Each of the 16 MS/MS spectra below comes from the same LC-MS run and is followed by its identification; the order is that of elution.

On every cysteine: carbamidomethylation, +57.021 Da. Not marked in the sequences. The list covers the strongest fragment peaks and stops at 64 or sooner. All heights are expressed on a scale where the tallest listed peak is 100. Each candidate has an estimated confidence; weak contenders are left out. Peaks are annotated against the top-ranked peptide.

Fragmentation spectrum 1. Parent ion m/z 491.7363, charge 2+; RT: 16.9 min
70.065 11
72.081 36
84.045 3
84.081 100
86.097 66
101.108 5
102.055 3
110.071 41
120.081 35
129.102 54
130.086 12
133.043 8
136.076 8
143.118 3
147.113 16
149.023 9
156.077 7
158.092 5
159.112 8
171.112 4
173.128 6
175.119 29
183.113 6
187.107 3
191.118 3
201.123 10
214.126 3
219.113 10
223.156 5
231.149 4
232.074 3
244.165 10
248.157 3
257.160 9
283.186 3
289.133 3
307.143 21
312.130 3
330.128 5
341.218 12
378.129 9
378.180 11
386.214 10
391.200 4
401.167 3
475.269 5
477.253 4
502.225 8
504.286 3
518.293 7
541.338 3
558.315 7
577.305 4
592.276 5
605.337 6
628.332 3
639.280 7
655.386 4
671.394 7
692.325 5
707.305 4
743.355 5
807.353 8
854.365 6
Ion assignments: {"147.113": "y(1) +K", "307.143": "y(2) +C", "378.180": "y(3) +A", "477.253": "y(4) +V", "592.276": "y(5) +D", "707.305": "y(6) +D", "854.365": "y(7) +F", "391.200": "b(3) +KFD", "129.102": "y(1)-H2O", "130.086": "y(1)-NH3", "289.133": "y(2)-H2O", "101.108": "a(1)", "330.128": "internal-DDV", "378.129": "internal-FDD", "401.167": "internal-DDVA", "72.081": "immonium V", "84.081": "immonium K-NH3", "120.081": "immonium F", "133.043": "immonium C(cam)"}
Candidates, best first: {"KFDDVACK": "99%"}
Molecular formula: C42H67N11O14S
Calculated monoisotopic mass: 981.4590 Da
Intensity explained: 47%
Organism: Schistosoma mansoni

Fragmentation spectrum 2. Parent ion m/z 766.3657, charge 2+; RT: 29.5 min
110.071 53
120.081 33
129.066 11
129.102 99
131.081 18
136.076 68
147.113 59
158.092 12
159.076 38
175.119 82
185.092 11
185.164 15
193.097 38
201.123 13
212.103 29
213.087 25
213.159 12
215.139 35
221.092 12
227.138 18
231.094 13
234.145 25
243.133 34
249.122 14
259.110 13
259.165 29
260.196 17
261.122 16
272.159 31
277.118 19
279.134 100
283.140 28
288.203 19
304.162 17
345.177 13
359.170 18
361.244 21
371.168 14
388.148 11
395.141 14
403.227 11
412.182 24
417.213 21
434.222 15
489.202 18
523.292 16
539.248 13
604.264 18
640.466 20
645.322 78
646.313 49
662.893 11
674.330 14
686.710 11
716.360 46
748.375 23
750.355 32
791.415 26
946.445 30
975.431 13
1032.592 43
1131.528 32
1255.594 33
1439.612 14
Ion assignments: {"147.113": "y(1) +K", "234.145": "y(2) +S", "434.222": "y(4) +AE", "645.322": "y(6) +PN", "716.360": "y(7) +A", "946.445": "y(9) +TE", "1131.528": "y(11) +GQ", "159.076": "b(2) +SA", "272.159": "b(3) +L", "129.102": "y(1)-H2O", "345.177": "y(3)-H2O", "131.081": "a(2)", "283.140": "internal-APN", "412.182": "internal-EAPN"}
Candidates, best first: {"SALEGQTEAPNAESK": "99%"}
Molecular formula: C62H102N18O27
Calculated monoisotopic mass: 1530.7162 Da
Intensity explained: 31%
Organism: Schistosoma mansoni

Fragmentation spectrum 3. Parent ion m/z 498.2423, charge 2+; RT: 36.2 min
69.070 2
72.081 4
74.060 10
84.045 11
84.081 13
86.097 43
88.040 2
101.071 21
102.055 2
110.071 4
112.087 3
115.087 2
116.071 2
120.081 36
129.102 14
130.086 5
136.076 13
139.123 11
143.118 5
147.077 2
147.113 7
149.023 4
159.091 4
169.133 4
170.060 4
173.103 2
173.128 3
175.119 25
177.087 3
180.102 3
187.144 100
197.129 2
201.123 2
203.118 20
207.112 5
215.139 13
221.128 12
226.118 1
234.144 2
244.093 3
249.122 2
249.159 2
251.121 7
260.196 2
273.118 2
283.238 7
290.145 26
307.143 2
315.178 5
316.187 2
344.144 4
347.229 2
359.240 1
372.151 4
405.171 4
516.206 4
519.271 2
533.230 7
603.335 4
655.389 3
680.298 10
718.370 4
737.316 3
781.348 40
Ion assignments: {"175.119": "y(1) +R", "290.145": "y(2) +D", "405.171": "y(3) +D", "533.230": "y(4) +Q", "680.298": "y(5) +F", "781.348": "y(6) +T", "215.139": "b(2) +TI", "316.187": "b(3) +T", "273.118": "y(2)-NH3", "516.206": "y(4)-NH3", "197.129": "b(2)-H2O", "74.060": "a(1)", "187.144": "a(2)", "221.128": "internal-TF-CO", "244.093": "internal-QD", "249.122": "internal-TF", "84.045": "immonium Q-NH3", "86.097": "immonium L/I", "88.040": "immonium D", "101.071": "immonium Q", "112.087": "immonium R-NH3", "120.081": "immonium F"}
Candidates, best first: {"TITFQDDR": "99%"}
Molecular formula: C42H66N12O16
Calculated monoisotopic mass: 994.4720 Da
Intensity explained: 66%
Organism: Schistosoma mansoni

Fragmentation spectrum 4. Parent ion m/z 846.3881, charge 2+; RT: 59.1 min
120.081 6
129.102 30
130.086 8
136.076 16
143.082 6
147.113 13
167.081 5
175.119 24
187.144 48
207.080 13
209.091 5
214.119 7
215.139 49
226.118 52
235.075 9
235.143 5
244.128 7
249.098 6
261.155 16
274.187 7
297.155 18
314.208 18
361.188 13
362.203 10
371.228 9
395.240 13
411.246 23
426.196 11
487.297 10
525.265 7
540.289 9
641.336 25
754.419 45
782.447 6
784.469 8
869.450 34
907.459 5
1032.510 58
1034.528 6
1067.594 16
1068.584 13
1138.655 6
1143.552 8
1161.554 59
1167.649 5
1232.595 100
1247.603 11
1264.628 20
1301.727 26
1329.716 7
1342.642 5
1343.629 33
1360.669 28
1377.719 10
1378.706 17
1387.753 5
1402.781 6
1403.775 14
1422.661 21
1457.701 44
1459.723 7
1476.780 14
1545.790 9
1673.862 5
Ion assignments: {"175.119": "y(1) +R", "274.187": "y(2) +V", "411.246": "y(3) +H", "540.289": "y(4) +E", "641.336": "y(5) +T", "754.419": "y(6) +I", "869.450": "y(7) +D", "1032.510": "y(8) +Y", "1161.554": "y(9) +E", "1232.595": "y(10) +A", "1457.701": "y(12) +PQ", "235.075": "b(2) +M[Oxidation]S", "1143.552": "y(9)-H2O", "1342.642": "y(11)-H2O", "1343.629": "y(11)-NH3", "207.080": "a(2)", "226.118": "internal-PQ", "297.155": "internal-PQA", "426.196": "internal-PQAE", "136.076": "immonium Y"}
Candidates, best first: {"M[Oxidation]SPQAEYDITEHVR": "99%"}
Molecular formula: C71H110N20O26S
Calculated monoisotopic mass: 1690.7621 Da
Intensity explained: 52%
Further peaks fit a co-eluting peptide: TLVINSRPGEVYTNK/2 at m/z 845.96, with y(1) 147.113, b(2) 215.139, y(2) 261.155, b(3) 314.208, y(3) 362.203, y(4) 525.265, b(7) 784.469, y(11) 1264.628, b(12) 1329.716, y(12) 1377.719, y(13) 1476.780

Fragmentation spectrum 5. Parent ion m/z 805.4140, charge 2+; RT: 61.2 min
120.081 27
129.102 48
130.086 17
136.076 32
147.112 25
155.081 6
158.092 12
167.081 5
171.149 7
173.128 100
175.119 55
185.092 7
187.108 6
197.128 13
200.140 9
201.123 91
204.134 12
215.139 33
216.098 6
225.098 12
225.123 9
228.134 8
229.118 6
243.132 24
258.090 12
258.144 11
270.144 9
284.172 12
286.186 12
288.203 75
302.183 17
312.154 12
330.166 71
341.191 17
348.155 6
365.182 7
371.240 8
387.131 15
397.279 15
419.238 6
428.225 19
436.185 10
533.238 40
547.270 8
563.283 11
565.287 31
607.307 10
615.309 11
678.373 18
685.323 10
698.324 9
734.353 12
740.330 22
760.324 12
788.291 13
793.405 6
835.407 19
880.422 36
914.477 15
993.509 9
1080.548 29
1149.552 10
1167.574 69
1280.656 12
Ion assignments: {"147.112": "y(1) +K", "204.134": "y(2) +G", "341.191": "y(3) +H", "428.225": "y(4) +S", "565.287": "y(5) +H", "678.373": "y(6) +L", "880.422": "y(8) +SD", "993.509": "y(9) +L", "1080.548": "y(10) +S", "1167.574": "y(11) +S", "1280.656": "y(12) +I", "201.123": "b(2) +SI", "330.166": "b(3) +E", "129.102": "y(1)-H2O", "130.086": "y(1)-NH3", "187.108": "y(2)-NH3", "547.270": "y(5)-H2O", "312.154": "b(3)-H2O", "173.128": "a(2)", "215.139": "internal-IE-CO", "225.098": "internal-HS", "225.123": "internal-IE-H2O", "229.118": "internal-DL", "243.132": "internal-IE"}
Candidates, best first: {"SIEISSLSDLHSHGK": "99%"}
Molecular formula: C68H112N20O25
Calculated monoisotopic mass: 1608.8107 Da
Intensity explained: 54%

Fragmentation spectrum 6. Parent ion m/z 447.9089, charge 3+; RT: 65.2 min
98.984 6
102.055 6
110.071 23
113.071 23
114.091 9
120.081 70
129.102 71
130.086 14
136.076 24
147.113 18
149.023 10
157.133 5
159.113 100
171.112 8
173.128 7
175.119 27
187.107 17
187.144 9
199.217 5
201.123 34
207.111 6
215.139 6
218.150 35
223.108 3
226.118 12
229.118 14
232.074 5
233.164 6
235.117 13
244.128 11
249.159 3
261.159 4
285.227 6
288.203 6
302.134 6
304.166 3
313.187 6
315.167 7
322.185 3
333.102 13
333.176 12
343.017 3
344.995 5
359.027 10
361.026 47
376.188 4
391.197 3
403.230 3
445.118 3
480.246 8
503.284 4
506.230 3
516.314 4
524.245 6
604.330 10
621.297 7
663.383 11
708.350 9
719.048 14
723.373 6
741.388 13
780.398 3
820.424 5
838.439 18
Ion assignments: {"147.113": "y(1) +K", "218.150": "y(2) +A", "333.176": "y(3) +D", "503.284": "y(5) +GL", "604.330": "y(6) +T", "741.388": "y(7) +H", "838.439": "y(8) +P", "171.112": "b(2) +IG", "129.102": "y(1)-H2O", "130.086": "y(1)-NH3", "201.123": "y(2)-NH3", "315.167": "y(3)-H2O", "723.373": "y(7)-H2O", "820.424": "y(8)-H2O", "304.166": "internal-GVF", "391.197": "internal-GVFS", "621.297": "internal-PHTGLD", "110.071": "immonium H", "120.081": "immonium F"}
Candidates, best first: {"IGVFSPHTGLDAK": "99%"}
Molecular formula: C61H96N16O18
Calculated monoisotopic mass: 1340.7089 Da
Intensity explained: 42%

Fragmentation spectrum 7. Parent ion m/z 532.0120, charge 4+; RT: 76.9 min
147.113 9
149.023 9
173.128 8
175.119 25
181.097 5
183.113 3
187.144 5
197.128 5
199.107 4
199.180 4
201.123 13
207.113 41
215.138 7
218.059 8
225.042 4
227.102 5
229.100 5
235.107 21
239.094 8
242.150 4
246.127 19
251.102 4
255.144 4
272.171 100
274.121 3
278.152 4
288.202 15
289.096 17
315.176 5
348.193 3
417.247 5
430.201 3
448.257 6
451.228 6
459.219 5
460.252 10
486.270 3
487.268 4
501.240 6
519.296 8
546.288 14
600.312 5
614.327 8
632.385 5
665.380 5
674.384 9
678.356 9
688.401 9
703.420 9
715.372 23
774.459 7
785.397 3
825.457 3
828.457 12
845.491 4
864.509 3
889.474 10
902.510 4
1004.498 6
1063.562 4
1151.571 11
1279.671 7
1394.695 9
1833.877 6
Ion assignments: {"175.119": "y(1) +R", "288.202": "y(2) +L", "417.247": "y(3) +E", "546.288": "y(4) +E", "674.384": "y(5) +K", "889.474": "y(7) +SQ", "1004.498": "y(8) +D", "1151.571": "y(9) +F", "1279.671": "y(10) +K", "1394.695": "y(11) +D", "274.121": "b(2) +CL", "1833.877": "y(15)-H2O", "246.127": "a(2)", "459.219": "internal-DSQK"}
Candidates, best first: {"CLQESIDKFDSQKEELR": "99%"}
Molecular formula: C89H145N25O33S
Calculated monoisotopic mass: 2124.0157 Da
Intensity explained: 24%
Organism: Schistosoma mansoni

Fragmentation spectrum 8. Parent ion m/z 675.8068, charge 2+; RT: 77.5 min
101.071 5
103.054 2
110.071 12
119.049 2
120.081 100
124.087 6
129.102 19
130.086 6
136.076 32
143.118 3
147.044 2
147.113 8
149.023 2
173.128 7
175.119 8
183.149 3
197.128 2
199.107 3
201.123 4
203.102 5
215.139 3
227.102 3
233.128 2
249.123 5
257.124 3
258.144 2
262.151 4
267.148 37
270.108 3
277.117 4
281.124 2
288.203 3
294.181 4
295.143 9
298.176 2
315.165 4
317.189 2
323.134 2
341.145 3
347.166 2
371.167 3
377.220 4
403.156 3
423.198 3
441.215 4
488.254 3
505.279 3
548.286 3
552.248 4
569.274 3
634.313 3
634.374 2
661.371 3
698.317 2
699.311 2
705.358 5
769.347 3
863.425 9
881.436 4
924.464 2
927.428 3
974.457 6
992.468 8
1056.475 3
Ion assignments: {"147.113": "y(1) +K", "294.181": "y(2) +F", "441.215": "y(3) +M[Oxidation]", "569.274": "y(4) +Q", "698.317": "y(5) +E", "769.347": "y(6) +A", "927.428": "y(8) +GT", "295.143": "b(2) +FF", "129.102": "y(1)-H2O", "130.086": "y(1)-NH3", "377.220": "y(3)-CH4SO", "505.279": "y(4)-CH4SO", "552.248": "y(4)-NH3", "341.145": "y(5)-NH3++", "705.358": "y(6)-CH4SO", "863.425": "y(8)-CH4SO", "992.468": "y(9)-CH4SO", "267.148": "a(2)", "249.123": "internal-FE-CO", "277.117": "internal-FE", "101.071": "immonium Q", "120.081": "immonium F"}
Candidates, best first: {"FFEGTAEQM[Oxidation]FK": "99%"}
Molecular formula: C62H87N13O19S
Calculated monoisotopic mass: 1349.5962 Da
Intensity explained: 59%

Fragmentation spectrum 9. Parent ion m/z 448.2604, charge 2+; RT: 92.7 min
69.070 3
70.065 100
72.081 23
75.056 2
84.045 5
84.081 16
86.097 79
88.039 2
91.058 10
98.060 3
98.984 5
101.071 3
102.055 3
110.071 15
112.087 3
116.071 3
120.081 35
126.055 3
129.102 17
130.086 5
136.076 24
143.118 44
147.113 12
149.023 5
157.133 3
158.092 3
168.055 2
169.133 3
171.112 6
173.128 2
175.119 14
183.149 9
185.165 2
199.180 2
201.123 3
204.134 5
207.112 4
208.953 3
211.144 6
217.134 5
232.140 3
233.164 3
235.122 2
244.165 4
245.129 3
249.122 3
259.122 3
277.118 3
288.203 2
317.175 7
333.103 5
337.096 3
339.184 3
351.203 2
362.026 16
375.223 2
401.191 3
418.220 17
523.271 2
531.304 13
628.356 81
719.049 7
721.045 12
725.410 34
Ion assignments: {"175.119": "y(1) +R", "232.140": "y(2) +G", "418.220": "y(3) +W", "531.304": "y(4) +L", "628.356": "y(5) +P", "725.410": "y(6) +P", "171.112": "b(2) +GL", "158.092": "y(1)-NH3", "401.191": "y(3)-NH3", "143.118": "a(2)", "183.149": "internal-LP-CO", "211.144": "internal-LP", "70.065": "immonium P", "86.097": "immonium L/I", "112.087": "immonium R-NH3"}
Candidates, best first: {"GLPPLWGR": "99%"}
Molecular formula: C43H66N12O9
Calculated monoisotopic mass: 894.5076 Da
Intensity explained: 57%
Organism: Schistosoma mansoni

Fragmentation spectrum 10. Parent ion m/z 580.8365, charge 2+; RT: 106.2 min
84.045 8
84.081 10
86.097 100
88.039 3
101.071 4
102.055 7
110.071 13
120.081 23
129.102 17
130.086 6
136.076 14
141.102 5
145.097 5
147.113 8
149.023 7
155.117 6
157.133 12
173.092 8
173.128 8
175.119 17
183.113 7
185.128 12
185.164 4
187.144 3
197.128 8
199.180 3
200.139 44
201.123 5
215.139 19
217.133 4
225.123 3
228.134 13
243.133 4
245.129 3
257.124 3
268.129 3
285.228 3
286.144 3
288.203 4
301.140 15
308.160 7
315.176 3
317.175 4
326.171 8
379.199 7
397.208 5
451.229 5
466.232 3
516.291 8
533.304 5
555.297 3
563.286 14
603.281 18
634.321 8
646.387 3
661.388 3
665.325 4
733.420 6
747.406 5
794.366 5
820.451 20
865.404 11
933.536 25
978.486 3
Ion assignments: {"175.119": "y(1) +R", "288.203": "y(2) +I", "533.304": "y(5) +STG", "646.387": "y(6) +I", "733.420": "y(7) +S", "820.451": "y(8) +S", "933.536": "y(9) +L", "228.134": "b(2) +NI", "200.139": "a(2)", "86.097": "immonium L/I"}
Candidates, best first: {"NILSSISTGIR": "99%"}
Molecular formula: C49H89N15O17
Calculated monoisotopic mass: 1159.6561 Da
Intensity explained: 38%
Organism: Schistosoma mansoni

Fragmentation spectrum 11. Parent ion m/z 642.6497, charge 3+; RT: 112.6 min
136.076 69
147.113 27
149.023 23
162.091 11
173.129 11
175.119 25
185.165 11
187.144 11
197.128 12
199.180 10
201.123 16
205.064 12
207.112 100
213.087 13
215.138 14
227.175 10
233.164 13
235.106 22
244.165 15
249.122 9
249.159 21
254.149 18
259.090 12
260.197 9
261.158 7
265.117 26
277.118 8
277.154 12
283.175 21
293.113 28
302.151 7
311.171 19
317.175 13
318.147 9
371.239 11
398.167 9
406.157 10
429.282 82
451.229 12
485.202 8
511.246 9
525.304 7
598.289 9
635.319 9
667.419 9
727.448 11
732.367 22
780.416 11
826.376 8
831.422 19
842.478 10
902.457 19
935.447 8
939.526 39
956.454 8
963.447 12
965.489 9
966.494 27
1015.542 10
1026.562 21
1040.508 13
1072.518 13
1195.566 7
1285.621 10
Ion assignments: {"147.113": "y(1) +K", "429.282": "y(4) +PGK", "727.448": "y(7) +ANI", "842.478": "y(8) +D", "939.526": "y(9) +P", "1026.562": "y(10) +S", "235.106": "b(2) +SF", "635.319": "y(12)-NH3++", "207.112": "a(2)", "283.175": "internal-PGK", "398.167": "internal-PDAN"}
Candidates, best first: {"SFEEFLM[Oxidation]SPDANIPGKK": "90%"}
Molecular formula: C86H132N20O28S
Calculated monoisotopic mass: 1924.9241 Da
Intensity explained: 32%
Organism: Schistosoma mansoni

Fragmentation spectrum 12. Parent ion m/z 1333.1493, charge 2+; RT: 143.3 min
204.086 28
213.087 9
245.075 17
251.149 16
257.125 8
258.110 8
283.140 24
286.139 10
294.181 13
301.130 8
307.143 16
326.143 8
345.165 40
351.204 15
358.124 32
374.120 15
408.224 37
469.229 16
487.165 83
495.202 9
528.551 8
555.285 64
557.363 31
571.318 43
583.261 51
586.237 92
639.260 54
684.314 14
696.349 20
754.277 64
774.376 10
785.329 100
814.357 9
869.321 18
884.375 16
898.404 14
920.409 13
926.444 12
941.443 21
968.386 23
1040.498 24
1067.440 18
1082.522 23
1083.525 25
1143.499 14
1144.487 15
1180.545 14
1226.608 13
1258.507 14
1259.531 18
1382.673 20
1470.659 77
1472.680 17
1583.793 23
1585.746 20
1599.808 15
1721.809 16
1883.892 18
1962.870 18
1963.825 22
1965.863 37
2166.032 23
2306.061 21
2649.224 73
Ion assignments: {"294.181": "y(2) +FK", "351.204": "y(3) +G", "408.224": "y(4) +G", "555.285": "y(5) +F", "941.443": "y(8) +QEE", "1143.499": "y(10) +SD", "1258.507": "y(11) +D", "1470.659": "y(13) +VL", "1883.892": "y(16) +YHI", "2166.032": "y(19) +PGQ", "1083.525": "y(19)++", "1082.522": "b(10)", "283.140": "internal-PGQ", "286.139": "internal-GVE", "583.261": "internal-PGQYH", "696.349": "internal-PGQYHI"}
Candidates, best first: {"IGVETPGQYHIVLDSDQEEFGGFK": "90%"}
Molecular formula: C120H177N29O40
Calculated monoisotopic mass: 2664.2708 Da
Intensity explained: 27%

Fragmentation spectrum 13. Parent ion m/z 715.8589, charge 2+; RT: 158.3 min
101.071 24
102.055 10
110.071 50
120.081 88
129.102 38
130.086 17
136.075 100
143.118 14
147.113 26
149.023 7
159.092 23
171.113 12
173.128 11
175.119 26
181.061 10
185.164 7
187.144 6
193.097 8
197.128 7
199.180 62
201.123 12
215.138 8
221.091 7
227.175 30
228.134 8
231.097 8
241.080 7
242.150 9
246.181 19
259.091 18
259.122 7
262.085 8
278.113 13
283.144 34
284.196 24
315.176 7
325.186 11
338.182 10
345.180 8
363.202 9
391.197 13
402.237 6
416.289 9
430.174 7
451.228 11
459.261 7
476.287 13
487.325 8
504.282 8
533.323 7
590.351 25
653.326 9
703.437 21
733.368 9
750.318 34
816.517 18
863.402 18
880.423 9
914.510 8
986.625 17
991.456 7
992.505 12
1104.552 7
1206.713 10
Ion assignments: {"147.113": "y(1) +K", "246.181": "y(2) +V", "416.289": "y(4) +GI", "487.325": "y(5) +A", "992.505": "y(9)", "129.102": "y(1)-H2O", "130.086": "y(1)-NH3", "283.144": "a(2)", "242.150": "internal-AGI", "430.174": "internal-DWAG", "101.071": "immonium Q", "120.081": "immonium F", "136.075": "immonium Y", "159.092": "immonium W"}
Candidates, best first: {"YFQGFDWAGIVK": "90%"}
Molecular formula: C71H95N15O17
Calculated monoisotopic mass: 1429.7030 Da
Intensity explained: 38%

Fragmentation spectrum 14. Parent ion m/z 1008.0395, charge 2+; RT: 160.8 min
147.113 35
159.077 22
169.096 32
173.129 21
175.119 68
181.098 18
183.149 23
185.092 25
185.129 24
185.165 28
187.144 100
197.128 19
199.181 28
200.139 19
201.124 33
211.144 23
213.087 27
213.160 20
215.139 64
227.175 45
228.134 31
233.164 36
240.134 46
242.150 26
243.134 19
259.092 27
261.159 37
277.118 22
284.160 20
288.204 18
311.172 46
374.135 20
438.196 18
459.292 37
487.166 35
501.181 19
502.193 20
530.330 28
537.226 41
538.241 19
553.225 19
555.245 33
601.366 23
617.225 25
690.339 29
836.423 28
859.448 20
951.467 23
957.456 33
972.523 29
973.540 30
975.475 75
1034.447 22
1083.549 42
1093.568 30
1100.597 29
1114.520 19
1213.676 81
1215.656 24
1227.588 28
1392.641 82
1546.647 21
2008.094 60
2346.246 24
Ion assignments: {"147.113": "y(1) +K", "459.292": "y(5)", "530.330": "y(6) +A", "601.366": "y(7) +A", "859.448": "y(9) +EE", "972.523": "y(10) +L", "1100.597": "y(11) +Q", "1213.676": "y(12) +L", "215.139": "b(2) +TL", "197.128": "b(2)-H2O", "187.144": "a(2)"}
Candidates, best first: {"TLDSGTNILQLEEAAGAAIK": "90%"}
Molecular formula: C86H147N23O32
Calculated monoisotopic mass: 2014.0582 Da
Intensity explained: 23%
Organism: Schistosoma mansoni

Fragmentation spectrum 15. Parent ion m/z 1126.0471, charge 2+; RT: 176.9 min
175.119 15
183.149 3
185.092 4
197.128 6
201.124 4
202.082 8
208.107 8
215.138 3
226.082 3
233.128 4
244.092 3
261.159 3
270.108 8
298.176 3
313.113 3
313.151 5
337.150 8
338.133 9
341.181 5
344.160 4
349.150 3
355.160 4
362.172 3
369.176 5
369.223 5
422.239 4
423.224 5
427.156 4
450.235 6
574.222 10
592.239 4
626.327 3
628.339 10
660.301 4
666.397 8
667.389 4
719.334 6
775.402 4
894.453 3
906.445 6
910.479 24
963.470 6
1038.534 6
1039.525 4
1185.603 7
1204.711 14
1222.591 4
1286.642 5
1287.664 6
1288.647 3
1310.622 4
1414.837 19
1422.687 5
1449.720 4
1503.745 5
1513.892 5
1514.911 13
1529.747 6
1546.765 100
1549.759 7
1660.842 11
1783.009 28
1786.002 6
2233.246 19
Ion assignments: {"175.119": "y(1) +R", "910.479": "y(7)", "1038.534": "y(8) +Q", "1185.603": "y(9) +F", "1286.642": "y(10) +T", "1449.720": "y(11) +Y", "1546.765": "y(12) +P", "244.092": "b(2) +EN", "592.239": "b(5) +SNF", "1529.747": "y(12)-NH3", "226.082": "b(2)-H2O", "313.113": "b(3)-H2O", "427.156": "b(4)-H2O", "574.222": "b(5)-H2O", "313.151": "internal-QPS", "344.160": "internal-PYT-H2O", "349.150": "internal-SNF", "362.172": "internal-PYT"}
Candidates, best first: {"ENSNFLPYTFQPSQFYLR": "99%"}
Molecular formula: C106H147N25O30
Calculated monoisotopic mass: 2250.0746 Da
Intensity explained: 40%
Organism: Schistosoma mansoni

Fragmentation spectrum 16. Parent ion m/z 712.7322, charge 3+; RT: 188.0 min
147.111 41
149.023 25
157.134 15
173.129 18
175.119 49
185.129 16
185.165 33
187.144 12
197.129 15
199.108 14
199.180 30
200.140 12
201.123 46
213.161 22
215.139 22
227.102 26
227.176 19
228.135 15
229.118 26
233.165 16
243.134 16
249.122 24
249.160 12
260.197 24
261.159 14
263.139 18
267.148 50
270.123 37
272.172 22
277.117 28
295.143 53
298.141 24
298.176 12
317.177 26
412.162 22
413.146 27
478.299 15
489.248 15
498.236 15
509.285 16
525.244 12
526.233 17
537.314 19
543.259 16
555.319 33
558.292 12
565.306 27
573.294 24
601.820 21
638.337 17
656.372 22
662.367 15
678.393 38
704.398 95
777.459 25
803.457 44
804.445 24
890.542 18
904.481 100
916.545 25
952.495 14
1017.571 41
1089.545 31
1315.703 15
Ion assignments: {"147.111": "y(1) +K", "260.197": "y(2) +L", "478.299": "y(4) +AF", "704.398": "y(6) +PE", "803.457": "y(7) +V", "916.545": "y(8) +L", "543.259": "b(4)", "412.162": "b(3)-H2O", "413.146": "b(3)-NH3", "525.244": "b(4)-H2O", "526.233": "b(4)-NH3", "638.337": "b(5)-H2O", "952.495": "b(9)-H2O", "1089.545": "b(10)-H2O", "601.820": "b(11)-H2O++", "1315.703": "b(12)-H2O", "298.141": "internal-PEA", "558.292": "internal-PEAFL"}
Candidates, best first: {"QWDIIVGGTHILVPEAFLK": "90%"}
Molecular formula: C102H158N24O26
Calculated monoisotopic mass: 2135.1779 Da
Intensity explained: 29%
Organism: Schistosoma mansoni

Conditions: Source species: Schistosoma mansoni. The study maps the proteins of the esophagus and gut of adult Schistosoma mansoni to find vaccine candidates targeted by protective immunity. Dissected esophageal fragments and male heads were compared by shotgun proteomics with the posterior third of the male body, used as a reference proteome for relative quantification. Sample conditions: material: male posterior third (back end); time: adult, 45 days after mouse infection; sex: male. Proteolysis was carried out with trypsin.